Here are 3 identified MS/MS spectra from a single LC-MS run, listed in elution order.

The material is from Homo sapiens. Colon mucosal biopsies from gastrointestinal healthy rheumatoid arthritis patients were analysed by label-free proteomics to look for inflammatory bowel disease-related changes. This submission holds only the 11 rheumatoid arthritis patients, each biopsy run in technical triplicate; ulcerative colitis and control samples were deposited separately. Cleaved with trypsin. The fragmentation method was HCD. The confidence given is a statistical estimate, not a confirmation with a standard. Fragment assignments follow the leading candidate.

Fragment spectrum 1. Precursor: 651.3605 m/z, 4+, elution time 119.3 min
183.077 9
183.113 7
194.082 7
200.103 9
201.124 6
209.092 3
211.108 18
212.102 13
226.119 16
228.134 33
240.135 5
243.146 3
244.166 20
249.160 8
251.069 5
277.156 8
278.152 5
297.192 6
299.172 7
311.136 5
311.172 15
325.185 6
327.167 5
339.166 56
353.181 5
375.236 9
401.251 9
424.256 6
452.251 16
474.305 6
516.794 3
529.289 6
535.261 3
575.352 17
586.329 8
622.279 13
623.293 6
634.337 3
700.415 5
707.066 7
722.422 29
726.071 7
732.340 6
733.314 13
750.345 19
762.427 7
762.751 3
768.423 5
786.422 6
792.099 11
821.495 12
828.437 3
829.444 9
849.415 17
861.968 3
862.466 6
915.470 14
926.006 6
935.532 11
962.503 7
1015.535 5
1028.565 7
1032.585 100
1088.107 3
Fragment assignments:
375.236 → y3
474.305 → y4
575.352 → y5
722.422 → y6
821.495 → y7
935.532 → y8
1032.585 → y9
516.794 → y9^2
861.968 → y15^2
926.006 → y16^2
1088.107 → y20^2
768.423 → y21^3
792.099 → y22^3
228.134 → b2
299.172 → b3
211.108 → b2-NH3
212.102 → internal GPG
311.172 → internal PNV
325.185 → internal GPGL
862.466 → y15^2 iso1
Best match: VQAQGPGLKEAFTNKPNVFTVVTR with an M+1 precursor
ID confidence: 0.85

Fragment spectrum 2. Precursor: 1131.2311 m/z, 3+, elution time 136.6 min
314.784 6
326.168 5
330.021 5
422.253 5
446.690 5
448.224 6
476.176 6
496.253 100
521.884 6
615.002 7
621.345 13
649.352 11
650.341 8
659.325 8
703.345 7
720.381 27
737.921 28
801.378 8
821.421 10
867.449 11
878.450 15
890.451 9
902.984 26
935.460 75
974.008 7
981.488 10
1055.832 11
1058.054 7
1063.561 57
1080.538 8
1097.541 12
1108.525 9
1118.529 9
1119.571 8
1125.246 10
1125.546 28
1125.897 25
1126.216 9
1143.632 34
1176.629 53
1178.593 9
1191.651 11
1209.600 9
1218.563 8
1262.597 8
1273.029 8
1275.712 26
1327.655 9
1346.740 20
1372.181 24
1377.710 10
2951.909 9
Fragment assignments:
496.253 → y4
821.421 → y7
878.450 → y8
935.460 → y9
1063.561 → y10
1176.629 → y11
1275.712 → y12
1346.740 → y13
737.921 → y14^2
902.984 → y17^2
1262.597 → y23^2
649.352 → b6
720.381 → b7
867.449 → b8
981.488 → b9
1080.538 → b10
1209.600 → b11
1327.655 → y24-NH3^2
703.345 → b7-NH3
621.345 → a6
Best match: ILNNGHAFNVEFDDSQDKAVLKGGPLDGTYR with an M+1 precursor
ID confidence: 0.90

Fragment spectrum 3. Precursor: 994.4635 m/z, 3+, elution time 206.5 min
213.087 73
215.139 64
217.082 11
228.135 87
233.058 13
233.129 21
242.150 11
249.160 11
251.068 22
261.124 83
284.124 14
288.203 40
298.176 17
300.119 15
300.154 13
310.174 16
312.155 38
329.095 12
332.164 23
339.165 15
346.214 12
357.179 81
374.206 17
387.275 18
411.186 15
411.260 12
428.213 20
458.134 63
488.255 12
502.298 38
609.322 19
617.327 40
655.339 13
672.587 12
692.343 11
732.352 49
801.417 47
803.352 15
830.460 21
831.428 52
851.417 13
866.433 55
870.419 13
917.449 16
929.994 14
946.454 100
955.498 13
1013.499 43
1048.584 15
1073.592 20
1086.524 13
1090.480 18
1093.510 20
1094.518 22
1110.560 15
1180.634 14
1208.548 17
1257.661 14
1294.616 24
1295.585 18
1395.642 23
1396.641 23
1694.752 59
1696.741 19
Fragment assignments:
288.203 → y2
387.275 → y3
502.298 → y4
617.327 → y5
732.352 → y6
831.428 → y7
946.454 → y8
1093.510 → y9
1294.616 → y11
1395.642 → y12
1694.752 → y15
1090.480 → y20^2
228.135 → b2
357.179 → b3
428.213 → b4
801.417 → b7
1013.499 → b9
339.165 → b3-H2O
411.186 → b4-NH3
213.087 → internal PD
217.082 → internal DT
233.129 → internal PY-CO
261.124 → internal PY
300.119 → internal PSD
312.155 → internal PDV
332.164 → internal APY
374.206 → internal PYI
1094.518 → y9 iso1
1396.641 → y12 iso1
Best match: NLEAPYIPDVSSPSDTSNFDVDDDVLR with an M+1 precursor
ID confidence: 0.90